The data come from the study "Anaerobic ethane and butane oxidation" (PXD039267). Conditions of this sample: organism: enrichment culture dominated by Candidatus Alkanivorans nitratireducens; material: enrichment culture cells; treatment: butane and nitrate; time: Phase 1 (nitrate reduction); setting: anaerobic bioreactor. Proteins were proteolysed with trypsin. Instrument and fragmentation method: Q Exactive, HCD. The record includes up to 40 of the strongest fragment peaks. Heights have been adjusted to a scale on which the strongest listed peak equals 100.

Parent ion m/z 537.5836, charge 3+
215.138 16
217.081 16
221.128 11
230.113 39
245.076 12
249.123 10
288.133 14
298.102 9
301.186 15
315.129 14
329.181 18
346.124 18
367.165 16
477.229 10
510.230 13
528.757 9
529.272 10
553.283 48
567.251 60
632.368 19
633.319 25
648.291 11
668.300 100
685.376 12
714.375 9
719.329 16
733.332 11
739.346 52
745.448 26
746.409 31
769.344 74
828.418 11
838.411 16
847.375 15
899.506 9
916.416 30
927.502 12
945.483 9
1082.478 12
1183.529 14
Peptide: GQEITDEVADGPHSR, secure
Formula: C65H103N21O27 | Monoisotopic mass: 1609.7332 Da | Measured neutral mass: 1609.729 Da | Stretches of unproven order: G1-E3, D6-E7, G11-R15
Peaks accounted for:
553.28: y5
668.30: y6
739.35: y7
838.41: y8
1082.48: y10
1183.53: y11
315.13: b3
298.10: b3-17
346.12: internal TDE